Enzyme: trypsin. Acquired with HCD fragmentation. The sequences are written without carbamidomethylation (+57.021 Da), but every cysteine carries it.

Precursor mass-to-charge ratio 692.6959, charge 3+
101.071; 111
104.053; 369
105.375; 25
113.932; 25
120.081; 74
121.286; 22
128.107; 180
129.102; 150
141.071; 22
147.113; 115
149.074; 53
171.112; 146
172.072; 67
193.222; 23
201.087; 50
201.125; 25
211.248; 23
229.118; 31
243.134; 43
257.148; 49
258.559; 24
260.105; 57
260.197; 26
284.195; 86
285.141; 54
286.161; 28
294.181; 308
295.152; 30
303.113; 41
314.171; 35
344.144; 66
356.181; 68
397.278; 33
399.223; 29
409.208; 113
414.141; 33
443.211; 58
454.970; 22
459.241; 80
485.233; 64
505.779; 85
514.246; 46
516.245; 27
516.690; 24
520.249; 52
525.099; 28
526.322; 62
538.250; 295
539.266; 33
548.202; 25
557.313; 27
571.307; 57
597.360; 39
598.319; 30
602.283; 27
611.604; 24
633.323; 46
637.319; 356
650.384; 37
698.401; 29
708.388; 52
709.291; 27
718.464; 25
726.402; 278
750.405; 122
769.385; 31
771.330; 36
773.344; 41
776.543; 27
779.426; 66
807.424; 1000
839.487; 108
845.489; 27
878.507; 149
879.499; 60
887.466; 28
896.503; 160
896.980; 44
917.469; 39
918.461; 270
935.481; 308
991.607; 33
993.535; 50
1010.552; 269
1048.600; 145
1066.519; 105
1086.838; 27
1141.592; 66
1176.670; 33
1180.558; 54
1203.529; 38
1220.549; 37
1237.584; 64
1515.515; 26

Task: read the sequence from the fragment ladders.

The precursor ion (m/z 692.6959, charge 3+) has a neutral mass of 2075.066 Da.

y fragments, read from the C-terminus, starting with one water and one proton (19.018):
y1 147.113: +128.095 = K
y2 294.181: +147.068 = F
y3 409.208: +115.027 = D
y4 538.250: +129.042 = E
y5 637.319: +99.069 = V
y6 750.405: +113.086 = L/I
y7 807.424: +57.019 = G
y8 935.481: +128.057 = Q
y9 1066.519: +131.038 = M
y10 1180.558: +114.039 = N
y11 1237.584: +57.026 = G
Going from the last y ion to the whole peptide (MH+): 838.49 = an unresolved gap

The b series goes from the N-terminus, and its starting value is a proton (1.007):
b 284.195: +283.188 = an unresolved gap
b 397.278: +113.083 = L/I
b 526.322: +129.044 = E
b 597.360: +71.038 = A
b 726.402: +129.042 = E
b 839.487: +113.085 = L/I
b 896.503: +57.016 = G
b 1010.552: +114.049 = N
b 1141.592: +131.040 = M

That gives (283.188 Da)LEAELGNMQGLVEDFK; these steps do not settle the rest. L stands for leucine or isoleucine, which have the same mass.

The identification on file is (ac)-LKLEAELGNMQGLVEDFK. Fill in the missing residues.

- (ac)-LK: calculated 283.190, observed 283.188
Calculated mass 2075.061 Da; observed 2075.066 Da.

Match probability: 0.99
Ion assignments: 101.071 [immonium Q]; 104.053 [immonium M]; 120.081 [immonium F]; 128.107 [a1]; 129.102 [y1-H2O]; 147.113 [y1]; 171.112 [int. LG]; 172.072 [int. GN]; 201.087 [int. EA]; 229.118 [int. VE]; 243.134 [int. LE]; 260.105 [int. MQ]; 284.195 [b2]; 294.181 [y2]; 303.113 [int. GNM]; 314.171 [int. LEA]; 344.144 [int. VED]; 397.278 [b3]; 399.223 [int. GLVE]; 409.208 [y3]; 443.211 [int. LEAE]; 459.241 [y8-H2O(2+)]; 505.779 [b9(2+)]; 526.322 [b4]; 538.250 [y4]; 597.360 [b5]; 637.319 [y5]; 708.388 [b6-H2O]; 726.402 [b6]; 750.405 [y6]; 807.424 [y7]; 839.487 [b7]; 896.503 [b8]; 917.469 [y8-H2O]; 918.461 [y8-NH3]; 935.481 [y8]; 993.535 [b9-NH3]; 1010.552 [b9]; 1066.519 [y9]; 1141.592 [b10]; 1180.558 [y10]; 1220.549 [y11-NH3]; 1237.584 [y11]